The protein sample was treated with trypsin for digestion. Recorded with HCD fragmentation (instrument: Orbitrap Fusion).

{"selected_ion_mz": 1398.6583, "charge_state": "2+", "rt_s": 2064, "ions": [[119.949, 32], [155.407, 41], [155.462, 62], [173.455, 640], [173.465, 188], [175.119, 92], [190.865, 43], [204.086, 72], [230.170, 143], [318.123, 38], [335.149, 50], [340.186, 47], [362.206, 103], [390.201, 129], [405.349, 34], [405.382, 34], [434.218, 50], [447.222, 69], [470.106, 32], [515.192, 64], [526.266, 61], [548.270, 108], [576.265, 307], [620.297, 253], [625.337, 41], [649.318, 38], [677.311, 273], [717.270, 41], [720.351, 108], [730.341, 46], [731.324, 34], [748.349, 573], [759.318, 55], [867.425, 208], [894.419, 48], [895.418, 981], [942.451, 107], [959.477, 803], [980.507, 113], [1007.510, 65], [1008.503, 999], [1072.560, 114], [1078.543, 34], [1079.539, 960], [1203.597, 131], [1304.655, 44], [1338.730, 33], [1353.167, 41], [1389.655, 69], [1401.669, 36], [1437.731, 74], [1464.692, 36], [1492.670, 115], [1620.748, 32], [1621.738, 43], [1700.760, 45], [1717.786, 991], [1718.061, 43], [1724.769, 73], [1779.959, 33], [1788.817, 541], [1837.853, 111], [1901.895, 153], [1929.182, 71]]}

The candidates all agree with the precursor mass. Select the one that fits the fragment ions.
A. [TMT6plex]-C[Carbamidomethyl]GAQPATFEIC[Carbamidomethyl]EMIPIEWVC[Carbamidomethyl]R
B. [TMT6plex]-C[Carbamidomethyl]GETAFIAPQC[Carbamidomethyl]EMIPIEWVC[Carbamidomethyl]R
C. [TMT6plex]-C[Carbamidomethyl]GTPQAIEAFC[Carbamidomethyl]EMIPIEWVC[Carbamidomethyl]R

The answer is B, [TMT6plex]-C[Carbamidomethyl]GETAFIAPQC[Carbamidomethyl]EMIPIEWVC[Carbamidomethyl]R.

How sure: confident, 99%
Fragment matches:
m/z 175.119: y1
m/z 230.170: cleaved tag
m/z 318.123: y2-NH3
m/z 335.149: y2
m/z 340.186: PIE internal
m/z 362.206: a1
m/z 390.201: b1
m/z 434.218: y3
m/z 447.222: b2
m/z 515.192: PQC[Carbamidomethyl]E internal
m/z 526.266: PIEW internal
m/z 548.270: a3
m/z 576.265: b3
m/z 620.297: y4
m/z 625.337: PIEWV internal
m/z 649.318: a4
m/z 677.311: b4
m/z 720.351: a5
m/z 730.341: b5-H2O
m/z 731.324: y5-H2O
m/z 748.349: b5
m/z 759.318: PQC[Carbamidomethyl]EMI internal
m/z 867.425: a6
m/z 895.418: b6
m/z 942.451: y7-NH3
m/z 959.477: y7
m/z 980.507: a7
m/z 1008.503: b7
m/z 1072.560: y8
m/z 1079.539: b8
m/z 1203.597: y9
m/z 1304.655: b10
m/z 1389.655: precursor-H2O 2+
m/z 1464.692: b11
m/z 1492.670: y11
m/z 1700.760: y13-NH3
m/z 1717.786: y13
m/z 1724.769: b13
m/z 1788.817: y14
m/z 1837.853: b14
m/z 1901.895: y15